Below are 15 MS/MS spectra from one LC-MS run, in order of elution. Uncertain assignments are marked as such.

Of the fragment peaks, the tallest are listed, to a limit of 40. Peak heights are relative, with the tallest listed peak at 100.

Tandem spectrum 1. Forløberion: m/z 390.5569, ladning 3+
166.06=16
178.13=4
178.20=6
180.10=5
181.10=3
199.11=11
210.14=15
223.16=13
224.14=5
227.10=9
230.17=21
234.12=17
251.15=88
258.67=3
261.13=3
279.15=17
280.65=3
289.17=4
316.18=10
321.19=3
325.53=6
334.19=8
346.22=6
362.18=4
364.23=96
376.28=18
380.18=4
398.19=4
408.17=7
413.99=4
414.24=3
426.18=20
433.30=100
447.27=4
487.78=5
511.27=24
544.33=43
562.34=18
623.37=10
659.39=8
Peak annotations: y1 +K(+229.16) at 376.28, y2 +G at 433.30, y3 +E at 562.34, y4 +P at 659.39, b2 +LH at 251.15, b3 +L at 364.23, b4 +M(+15.99) at 511.27, y3-H2O at 544.33, y4-H2O++ at 321.19, b3-H2O at 346.22, b4-CH4SO at 447.27, a2 at 223.16, internal PE-CO at 199.11, internal PE at 227.10, internal HLM(+15.99) at 398.19, whole tag at 230.17
Candidates, best first:
- LHLM(+15.99)PEGK(+229.16) (prob. 0.99)

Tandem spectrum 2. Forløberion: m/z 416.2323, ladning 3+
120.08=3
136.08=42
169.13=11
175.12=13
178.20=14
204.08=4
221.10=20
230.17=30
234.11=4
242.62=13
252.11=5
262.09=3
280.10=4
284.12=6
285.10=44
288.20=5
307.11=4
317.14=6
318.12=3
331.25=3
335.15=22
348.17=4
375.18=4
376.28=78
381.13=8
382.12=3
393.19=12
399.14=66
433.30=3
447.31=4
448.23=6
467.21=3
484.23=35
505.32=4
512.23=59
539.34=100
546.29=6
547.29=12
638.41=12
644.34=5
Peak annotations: y1 +K(+229.16) at 376.28, y2 +Y at 539.34, y3 +V at 638.41, b2 +M(+15.99)H at 285.10, b3 +N at 399.14, b4 +I at 512.23, b2-CH4SO at 221.10, b3-CH4SO at 335.15, b3-H2O at 381.13, b3-NH3 at 382.12, b4-CH4SO at 448.23, a4 at 484.23, internal HN at 252.11, imm Y at 136.08, whole tag at 230.17
Candidates, best first:
- M(+15.99)HNIPVYK(+229.16) (prob. 0.90)
- MH(+15.99)NIPVYK(+229.16) (prob. 0.05)

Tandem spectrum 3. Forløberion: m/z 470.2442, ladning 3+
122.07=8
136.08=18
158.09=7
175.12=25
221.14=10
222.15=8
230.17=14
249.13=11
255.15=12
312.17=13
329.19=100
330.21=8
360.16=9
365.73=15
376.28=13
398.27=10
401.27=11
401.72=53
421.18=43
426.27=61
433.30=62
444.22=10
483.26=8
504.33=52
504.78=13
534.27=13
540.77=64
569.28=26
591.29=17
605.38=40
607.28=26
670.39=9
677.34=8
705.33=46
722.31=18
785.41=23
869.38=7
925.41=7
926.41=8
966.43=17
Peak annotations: y1 +R at 175.12, y3 +GP at 329.19, y4 +N(+0.98) at 444.22, y5 +Y at 607.28, y6 +D at 722.31, y7 +F at 869.38, y8 +P at 966.43, b2++ +(+229.16)-GR at 222.15, b5++ +PFD at 401.72, b6++ +Y at 483.26, b7++ +N(+0.98) at 540.77, b8++ +G at 569.28, y1-NH3 at 158.09, y2-NH3 at 255.15, y3-NH3 at 312.17, b2-NH3 at 426.27, b4-NH3 at 670.39, b5-NH3 at 785.41, internal PFD at 360.16, imm Y at 136.08, whole tag at 230.17
Candidates, best first:
- (+229.16)-GRPFDYN(+0.98)GPR (prob. 0.99)

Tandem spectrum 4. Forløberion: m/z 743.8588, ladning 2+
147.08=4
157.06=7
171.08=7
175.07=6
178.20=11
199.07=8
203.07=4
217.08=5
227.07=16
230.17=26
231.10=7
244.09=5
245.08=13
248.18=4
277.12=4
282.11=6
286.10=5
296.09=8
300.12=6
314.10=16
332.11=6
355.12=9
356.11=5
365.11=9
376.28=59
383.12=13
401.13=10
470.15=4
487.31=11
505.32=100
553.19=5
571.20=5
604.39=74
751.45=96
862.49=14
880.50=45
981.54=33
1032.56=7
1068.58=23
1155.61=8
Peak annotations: y1 +K(+229.16) at 376.28, y2 +E at 505.32, y3 +V at 604.39, y4 +F at 751.45, y5 +E at 880.50, y6 +T at 981.54, y7 +S at 1068.58, y8 +S at 1155.61, b2 +ED at 245.08, b3 +S at 332.11, y2-H2O at 487.31, y5-H2O at 862.49, b2-H2O at 227.07, b3-H2O at 314.10, b4-H2O at 401.13, a2 at 217.08, internal SS-CO at 147.08, internal SS-H2O at 157.06, internal SS at 175.07, internal DS at 203.07, internal TE at 231.10, internal EF at 277.12, whole tag at 230.17
Candidates, best first:
- EDSSSTEFVEK(+229.16) (prob. 0.99)

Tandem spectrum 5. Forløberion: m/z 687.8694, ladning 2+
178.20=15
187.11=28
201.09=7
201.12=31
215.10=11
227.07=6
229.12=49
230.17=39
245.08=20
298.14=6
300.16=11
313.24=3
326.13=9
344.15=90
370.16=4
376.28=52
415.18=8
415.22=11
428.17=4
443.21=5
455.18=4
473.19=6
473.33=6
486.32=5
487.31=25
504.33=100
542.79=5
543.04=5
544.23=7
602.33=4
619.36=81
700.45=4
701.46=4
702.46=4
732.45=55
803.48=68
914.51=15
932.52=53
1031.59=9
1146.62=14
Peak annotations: y1 +K(+229.16) at 376.28, y2 +Q at 504.33, y3 +D at 619.36, y4 +L at 732.45, y5 +A at 803.48, y6 +E at 932.52, y7 +V at 1031.59, y8 +D at 1146.62, b2 +VE at 229.12, b3 +D at 344.15, b4 +V at 443.21, y2-H2O at 486.32, y2-NH3 at 487.31, y3-NH3 at 602.33, y6-H2O at 914.51, b3-H2O at 326.13, a2 at 201.12, a4 at 415.22, internal DV-CO at 187.11, internal EA at 201.09, internal DV at 215.10, internal ED-H2O at 227.07, internal ED at 245.08, internal VEA at 300.16, internal DVEA at 415.18, internal EDVE at 473.19, whole tag at 230.17
Candidates, best first:
- VEDVEALDQK(+229.16) (prob. 0.99)

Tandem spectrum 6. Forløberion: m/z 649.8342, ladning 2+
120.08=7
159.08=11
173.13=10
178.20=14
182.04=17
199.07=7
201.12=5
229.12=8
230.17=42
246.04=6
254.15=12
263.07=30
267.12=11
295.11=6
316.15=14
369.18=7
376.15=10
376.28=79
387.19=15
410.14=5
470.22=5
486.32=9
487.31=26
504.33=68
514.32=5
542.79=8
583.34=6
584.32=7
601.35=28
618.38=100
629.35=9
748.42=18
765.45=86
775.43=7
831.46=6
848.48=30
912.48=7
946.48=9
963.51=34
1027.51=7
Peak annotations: y1 +K(+229.16) at 376.28, y2 +Q at 504.33, y3 +N at 618.38, y4 +F at 765.45, y5 +M(+15.99) at 912.48, y6 +D at 1027.51, b2 +AS at 159.08, b4 +LD at 387.19, y2-H2O at 486.32, y2-NH3 at 487.31, y3-NH3 at 601.35, y4-NH3 at 748.42, y5-CH4SO at 848.48, y6-CH4SO at 963.51, b3-H2O at 254.15, b4-H2O at 369.18, b5-CH4SO at 470.22, internal SL-CO at 173.13, internal SL at 201.12, internal LD at 229.12, internal DM(+15.99) at 263.07, internal M(+15.99)F-CO at 267.12, internal M(+15.99)F at 295.11, internal SLD at 316.15, internal LDM(+15.99) at 376.15, internal DM(+15.99)F at 410.14, imm F at 120.08, whole tag at 230.17
Candidates, best first:
- ASLDM(+15.99)FNQK(+229.16) (prob. 0.99)

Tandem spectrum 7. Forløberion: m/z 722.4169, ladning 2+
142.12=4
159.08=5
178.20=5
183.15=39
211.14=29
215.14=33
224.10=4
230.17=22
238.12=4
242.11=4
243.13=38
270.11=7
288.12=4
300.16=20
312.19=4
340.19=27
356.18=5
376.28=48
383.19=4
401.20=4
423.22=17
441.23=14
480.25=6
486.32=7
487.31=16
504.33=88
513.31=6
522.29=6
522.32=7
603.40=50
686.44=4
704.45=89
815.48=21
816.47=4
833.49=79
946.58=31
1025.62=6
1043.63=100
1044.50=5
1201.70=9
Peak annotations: y1 +K(+229.16) at 376.28, y2 +Q at 504.33, y3 +V at 603.40, y4 +T at 704.45, y5 +E at 833.49, y6 +L at 946.58, y7 +P at 1043.63, y7++ at 522.32, y9 +GT at 1201.70, b2 +IE at 243.13, b3 +G at 300.16, b4 +T at 401.20, y2-H2O at 486.32, y2-NH3 at 487.31, y4-H2O at 686.44, y5-H2O at 815.48, y5-NH3 at 816.47, y7-H2O at 1025.62, y7-H2O++ at 513.31, b4-H2O at 383.19, b5-H2O at 480.25, a2 at 215.14, internal GT at 159.08, internal PL-CO at 183.15, internal PL at 211.14, internal EGT-H2O at 270.11, internal EGT at 288.12, internal TPL at 312.19, internal PLE at 340.19, internal TPLE at 441.23, whole tag at 230.17
Candidates, best first:
- IEGTPLETVQK(+229.16) (prob. 0.99)

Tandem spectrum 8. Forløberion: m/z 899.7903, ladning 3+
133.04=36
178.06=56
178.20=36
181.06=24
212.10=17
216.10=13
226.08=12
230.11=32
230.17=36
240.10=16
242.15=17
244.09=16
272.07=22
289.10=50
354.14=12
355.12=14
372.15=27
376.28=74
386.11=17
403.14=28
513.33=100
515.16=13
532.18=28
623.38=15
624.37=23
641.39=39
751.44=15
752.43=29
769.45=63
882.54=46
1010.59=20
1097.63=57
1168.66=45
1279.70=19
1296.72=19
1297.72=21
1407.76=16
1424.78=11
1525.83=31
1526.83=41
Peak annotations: y1 +K(+229.16) at 376.28, y2 +H at 513.33, y3 +Q at 641.39, y4 +Q at 769.45, y5 +I at 882.54, y6 +Q at 1010.59, y7 +S at 1097.63, y8 +A at 1168.66, y9 +Q at 1296.72, y10 +Q at 1424.78, y11 +T at 1525.83, b2 +C(+57.02)Q at 289.10, b3 +N at 403.14, b4 +E at 532.18, y3-H2O at 623.38, y3-NH3 at 624.37, y4-H2O at 751.44, y4-NH3 at 752.43, y9-NH3 at 1279.70, y10-NH3 at 1407.76, b2-NH3 at 272.07, b3-NH3 at 386.11, b4-NH3 at 515.16, a1 at 133.04, internal QT-H2O at 212.10, internal SQ at 216.10, internal NE-H2O at 226.08, internal QT at 230.11, internal QL at 242.15, internal NE at 244.09, internal QNE-H2O at 354.14, internal QNE at 372.15, whole tag at 230.17, y9 M+1 at 1297.72, y11 M+1 at 1526.83
Candidates, best first:
- C(+57.02)QNEQLQTAVTQQASQIQQHK(+229.16) (prob. 0.99)

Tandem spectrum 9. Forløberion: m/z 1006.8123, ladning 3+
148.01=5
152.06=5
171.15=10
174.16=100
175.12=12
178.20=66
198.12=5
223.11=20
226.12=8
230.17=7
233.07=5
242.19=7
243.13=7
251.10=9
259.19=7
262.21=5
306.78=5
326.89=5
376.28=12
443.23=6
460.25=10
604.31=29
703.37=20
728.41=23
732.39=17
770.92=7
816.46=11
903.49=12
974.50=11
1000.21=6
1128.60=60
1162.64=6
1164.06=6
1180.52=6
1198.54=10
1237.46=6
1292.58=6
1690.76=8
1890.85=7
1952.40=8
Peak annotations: y1 +R at 175.12, y4 +PST at 460.25, y6 +GS at 604.31, y7 +V at 703.37, y8 +L at 816.46, y9 +S at 903.49, y11 +PQ at 1128.60, b2 +SY at 251.10, b15 at 1690.76, b17 +AE at 1890.85, y4-NH3 at 443.23, a2 at 223.11
Candidates, best first:
- SYLEEAPERSEGVQDAEPQSLVGSPSTR (prob. 0.90)

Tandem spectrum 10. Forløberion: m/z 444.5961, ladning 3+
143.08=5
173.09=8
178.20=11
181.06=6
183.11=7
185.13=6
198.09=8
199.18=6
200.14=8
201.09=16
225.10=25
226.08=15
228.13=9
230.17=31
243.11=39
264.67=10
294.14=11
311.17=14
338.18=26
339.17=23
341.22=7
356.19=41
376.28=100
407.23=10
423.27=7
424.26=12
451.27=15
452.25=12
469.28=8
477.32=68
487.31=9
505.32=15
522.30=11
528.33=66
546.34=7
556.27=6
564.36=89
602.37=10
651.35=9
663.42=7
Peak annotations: y1 +K(+229.16) at 376.28, y2 +T at 477.32, y3 +S at 564.36, y4 +V at 663.42, b2 +QN at 243.11, b3 +L at 356.19, b4 +I at 469.28, y3-H2O at 546.34, b2-H2O at 225.10, b2-NH3 at 226.08, b3-H2O at 338.18, b3-NH3 at 339.17, b4-H2O at 451.27, b4-NH3 at 452.25, b5-H2O at 522.30, b6-H2O at 651.35, internal AE-CO at 173.09, internal IA at 185.13, internal NL-CO at 200.14, internal AE at 201.09, internal NL at 228.13, internal NLI at 341.22, whole tag at 230.17
Candidates, best first:
- QNLIAEVSTK(+229.16) (prob. 0.99)

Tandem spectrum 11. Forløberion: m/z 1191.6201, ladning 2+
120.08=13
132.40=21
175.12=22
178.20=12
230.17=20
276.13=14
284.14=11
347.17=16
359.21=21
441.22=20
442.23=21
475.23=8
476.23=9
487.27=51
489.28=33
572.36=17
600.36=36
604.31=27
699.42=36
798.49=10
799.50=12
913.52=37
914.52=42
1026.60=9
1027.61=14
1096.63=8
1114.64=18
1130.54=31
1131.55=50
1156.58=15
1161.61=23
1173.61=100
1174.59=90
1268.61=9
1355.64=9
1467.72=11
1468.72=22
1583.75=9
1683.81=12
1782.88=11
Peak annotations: y1 +R at 175.12, y4 +QVS at 489.28, y5 +D at 604.31, y11 at 1130.54, y14 +LSH at 1467.72, b1 +(+229.16)-E at 359.21, b2 +Q at 487.27, b3 +I at 600.36, b4 +V at 699.42, b5 +V at 798.49, b6 +D at 913.52, b7 +L at 1026.60, a3 at 572.36, whole tag at 230.17, b5 M+1 at 799.50, b6 M+1 at 914.52, b7 M+1 at 1027.61, y11 M+1 at 1131.55, y14 M+1 at 1468.72
Candidates, best first:
- (+229.16)-EQIVVDLSHPGVSADDQVSR selected as M+2 (prob. 0.99)

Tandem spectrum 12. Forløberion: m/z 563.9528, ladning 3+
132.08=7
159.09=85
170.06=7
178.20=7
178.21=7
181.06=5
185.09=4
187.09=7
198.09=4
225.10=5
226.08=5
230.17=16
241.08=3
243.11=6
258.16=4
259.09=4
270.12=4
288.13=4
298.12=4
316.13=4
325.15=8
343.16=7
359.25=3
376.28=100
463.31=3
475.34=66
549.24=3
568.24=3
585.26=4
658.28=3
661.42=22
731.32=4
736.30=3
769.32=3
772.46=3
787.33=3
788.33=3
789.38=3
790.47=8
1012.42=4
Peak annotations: y1 +K(+229.16) at 376.28, y2 +V at 475.34, y3 +W at 661.42, y4 +E at 790.47, b2 +QN at 243.11, b6 at 585.26, y1-NH3 at 359.25, y4-H2O at 772.46, b2-H2O at 225.10, b2-NH3 at 226.08, b6-NH3 at 568.24, internal PS at 185.09, internal EE-H2O at 241.08, internal EE at 259.09, internal TW-H2O at 270.12, internal TW at 288.13, internal WE-H2O at 298.12, internal WE at 316.13, internal PSGT at 343.16, internal PSGTWE at 658.28, imm W at 159.09, whole tag at 230.17
Candidates, best first:
- QNPSGTWEEWVK(+229.16) (prob. 0.99)

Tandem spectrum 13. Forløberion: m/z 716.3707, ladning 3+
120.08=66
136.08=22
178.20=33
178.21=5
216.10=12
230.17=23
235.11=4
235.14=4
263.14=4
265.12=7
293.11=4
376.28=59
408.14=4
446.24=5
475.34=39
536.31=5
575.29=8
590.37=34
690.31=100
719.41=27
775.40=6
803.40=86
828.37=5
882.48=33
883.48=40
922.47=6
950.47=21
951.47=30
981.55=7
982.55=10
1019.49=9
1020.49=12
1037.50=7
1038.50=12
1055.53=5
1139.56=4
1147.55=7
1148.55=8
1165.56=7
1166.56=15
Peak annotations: y1 +K(+229.16) at 376.28, y2 +V at 475.34, y3 +D at 590.37, y4 +E at 719.41, y5 +Y at 882.48, y6 +V at 981.55, b2 +(+229.16)-SE at 446.24, b3 +E at 575.29, b4 +D at 690.31, b5 +L at 803.40, b6 +F at 950.47, b7 +S at 1037.50, b8 +Q at 1165.56, b7-H2O at 1019.49, b8-H2O at 1147.55, a5 at 775.40, a6 at 922.47, internal SQ at 216.10, internal FS at 235.11, internal VY-CO at 235.14, internal VY at 263.14, internal YE-CO at 265.12, internal YE at 293.11, internal YED at 408.14, imm F at 120.08, imm Y at 136.08, whole tag at 230.17, y5 M+1 at 883.48, b6 M+1 at 951.47, y6 M+1 at 982.55, b7-H2O M+1 at 1020.49, b7 M+1 at 1038.50, b8-H2O M+1 at 1148.55, b8 M+1 at 1166.56
Candidates, best first:
- (+229.16)-SEEDLFSQVYEDVK(+229.16) selected as M+1 (prob. 0.99)

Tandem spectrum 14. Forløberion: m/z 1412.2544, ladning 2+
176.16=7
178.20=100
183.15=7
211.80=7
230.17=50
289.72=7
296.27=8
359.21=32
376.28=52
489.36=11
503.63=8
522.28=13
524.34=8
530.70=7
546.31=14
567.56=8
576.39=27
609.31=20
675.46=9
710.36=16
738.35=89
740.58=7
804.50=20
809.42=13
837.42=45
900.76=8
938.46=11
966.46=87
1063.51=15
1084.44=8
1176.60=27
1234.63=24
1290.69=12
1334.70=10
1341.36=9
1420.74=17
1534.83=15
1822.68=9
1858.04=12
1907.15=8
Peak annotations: y1 +K(+229.16) at 376.28, y2 +I at 489.36, y3 +S at 576.39, y4 +V at 675.46, y5 +E at 804.50, y9 at 1234.63, y11 +SV at 1420.74, b1 +(+229.16)-E at 359.21, b2 +Y at 522.28, b3 +S at 609.31, b4 +E at 738.35, b5 +V at 837.42, b6 +E at 966.46, b7 +P at 1063.51, b8 +I at 1176.60, a4 at 710.36, a5 at 809.42, a6 at 938.46, internal PIILS at 524.34, whole tag at 230.17
Candidates, best first:
- (+229.16)-EYSEVEPIILSVGEEDEVSIK(+229.16) selected as M+1 (prob. 0.99)

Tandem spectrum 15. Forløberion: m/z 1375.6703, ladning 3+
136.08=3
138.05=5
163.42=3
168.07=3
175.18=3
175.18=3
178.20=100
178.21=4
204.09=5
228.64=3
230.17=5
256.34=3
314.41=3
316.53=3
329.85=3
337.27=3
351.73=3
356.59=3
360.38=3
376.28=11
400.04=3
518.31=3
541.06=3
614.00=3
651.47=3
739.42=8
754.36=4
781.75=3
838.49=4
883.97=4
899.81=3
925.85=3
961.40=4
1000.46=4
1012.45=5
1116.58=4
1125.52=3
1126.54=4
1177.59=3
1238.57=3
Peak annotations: y1 +K(+229.16) at 376.28, y4 +FTD at 739.42, y5 +V at 838.49, y7 +DY at 1116.58, b4 at 754.36, b6 +EE at 1012.45, b7 +I at 1125.52, imm Y at 136.08, whole tag at 230.17
Candidates, best first:
- (+229.16)-DFFDEEINEGALVNTSDLNEELGQVDYVFTDK(+229.16) selected as M+1 (prob. 0.60)
- none of these (prob. 0.40)

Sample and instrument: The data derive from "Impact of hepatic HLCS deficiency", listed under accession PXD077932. Sample origin: Mus musculus. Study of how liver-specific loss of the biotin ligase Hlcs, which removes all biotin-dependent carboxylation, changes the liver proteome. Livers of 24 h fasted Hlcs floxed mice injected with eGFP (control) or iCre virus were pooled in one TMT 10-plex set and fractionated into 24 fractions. The sample: run type: fraction series; material: liver; genotype: Hlcs floxed; time: 24 h fasted; tmt mix: eGFP-injected control and iCre-injected Hlcs liver knockout; fraction: 18. Cleaved with trypsin. Acquisition: HCD on Orbitrap Fusion Lumos.